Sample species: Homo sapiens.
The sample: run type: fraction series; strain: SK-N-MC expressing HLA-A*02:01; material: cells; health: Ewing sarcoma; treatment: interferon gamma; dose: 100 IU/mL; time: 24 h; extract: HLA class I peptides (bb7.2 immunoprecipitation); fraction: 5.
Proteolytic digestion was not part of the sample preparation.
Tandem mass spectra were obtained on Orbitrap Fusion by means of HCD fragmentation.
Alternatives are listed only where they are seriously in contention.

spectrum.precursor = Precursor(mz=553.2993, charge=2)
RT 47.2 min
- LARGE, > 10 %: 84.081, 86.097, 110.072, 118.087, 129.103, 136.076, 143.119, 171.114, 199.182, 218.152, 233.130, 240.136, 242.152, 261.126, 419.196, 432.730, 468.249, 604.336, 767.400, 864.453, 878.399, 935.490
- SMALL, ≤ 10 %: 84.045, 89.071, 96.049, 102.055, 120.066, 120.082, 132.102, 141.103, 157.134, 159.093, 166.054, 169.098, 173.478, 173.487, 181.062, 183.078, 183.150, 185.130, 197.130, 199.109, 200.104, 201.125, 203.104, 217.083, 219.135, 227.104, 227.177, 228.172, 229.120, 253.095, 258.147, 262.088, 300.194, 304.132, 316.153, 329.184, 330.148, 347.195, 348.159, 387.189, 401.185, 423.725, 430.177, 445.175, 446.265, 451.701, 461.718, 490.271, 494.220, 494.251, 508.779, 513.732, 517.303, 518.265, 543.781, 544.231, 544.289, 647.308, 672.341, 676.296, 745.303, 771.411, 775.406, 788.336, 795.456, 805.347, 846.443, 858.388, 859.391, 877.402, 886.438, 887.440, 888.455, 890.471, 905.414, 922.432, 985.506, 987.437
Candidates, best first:
1. GLAPYSAVEKA (very strong)
Calculated monoisotopic mass: 1104.5815 Da; Cleavages seen: 9 of 10; Protein: Lysine-specific demethylase 5B (KDM5B, Q9UGL1); Position in protein: 947-957; Protein's organism: Homo sapiens; Precursor neutral mass: 1104.584 Da; Stretches of unproven order: G1-L2
Fragment matches: 218.152 [y2], 347.195 [y3], 446.265 [y4], 517.303 [y5], 604.336 [y6], 767.400 [y7], 864.453 [y8], 432.730 [y8^2], 935.490 [y9], 468.249 [y9^2], 171.114 [b2], 242.152 [b3], 888.455 [b9], 508.779 [b10^2], 201.125 [y2-NH3], 329.184 [y3-H2O], 846.443 [y8-H2O], 423.725 [y8-H2O^2], 143.119 [a2], 141.103 [int(AP-CO)], 157.134 [int(LA-CO)], 169.098 [int(AP)], 185.130 [int(LA)], 229.120 [int(VE)], 233.130 [int(PY-CO)], 240.136 [int(EK-H2O)], 258.147 [int(EK)], 261.126 [int(PY)], 330.148 [int(PYS-H2O)], 348.159 [int(PYS)], 387.189 [int(SAVE)], 419.196 [int(APYS)], 518.265 [int(PYSAV)], 647.308 [int(PYSAVE)], 84.045 [imm E-H2O], 84.081 [imm K-NH3], 86.097 [imm L/I], 102.055 [imm E], 136.076 [imm Y]